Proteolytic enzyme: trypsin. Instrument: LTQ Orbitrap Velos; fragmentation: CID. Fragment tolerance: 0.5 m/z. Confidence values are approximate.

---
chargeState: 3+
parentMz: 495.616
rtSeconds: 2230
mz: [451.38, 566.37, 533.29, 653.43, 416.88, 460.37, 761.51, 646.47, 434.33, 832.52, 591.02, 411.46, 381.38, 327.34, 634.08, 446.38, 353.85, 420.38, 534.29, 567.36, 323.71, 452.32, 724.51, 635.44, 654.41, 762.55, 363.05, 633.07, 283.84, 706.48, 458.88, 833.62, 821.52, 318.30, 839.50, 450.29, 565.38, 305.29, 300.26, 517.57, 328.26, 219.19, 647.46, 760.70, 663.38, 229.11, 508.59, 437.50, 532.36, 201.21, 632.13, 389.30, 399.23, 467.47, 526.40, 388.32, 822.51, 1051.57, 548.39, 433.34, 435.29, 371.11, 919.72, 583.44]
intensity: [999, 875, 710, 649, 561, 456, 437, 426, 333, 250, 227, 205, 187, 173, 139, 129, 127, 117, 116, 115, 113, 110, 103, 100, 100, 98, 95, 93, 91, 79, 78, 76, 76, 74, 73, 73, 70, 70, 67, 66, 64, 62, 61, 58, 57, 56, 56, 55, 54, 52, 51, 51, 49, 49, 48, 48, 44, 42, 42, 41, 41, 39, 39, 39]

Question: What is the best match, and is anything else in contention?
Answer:
1. (+304.21)-EVLDASDK(+304.21), probability 0.99

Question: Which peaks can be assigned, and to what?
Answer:
283.84 → y2^2
323.71 → b3^2
327.34 → y3^2
353.85 → y4-18^2
363.05 → y4^2
381.38 → b4^2
411.46 → y5-18^2
416.88 → b5^2
420.38 → y5^2
433.34 → y1-18
434.33 → b1
435.29 → b1 isotope
451.38 → y1
452.32 → y1 isotope
460.37 → b6^2
526.40 → y7^2
533.29 → b2
534.29 → b2 isotope
548.39 → y2-18
566.37 → y2
567.36 → y2 isotope
635.44 → y3-18
646.47 → b3
647.46 → b3 isotope
653.43 → y3
654.41 → y3 isotope
706.48 → y4-18
724.51 → y4
761.51 → b4
762.55 → b4 isotope
821.52 → y5-18
832.52 → b5
833.62 → b5 isotope
839.50 → y5
1051.57 → y7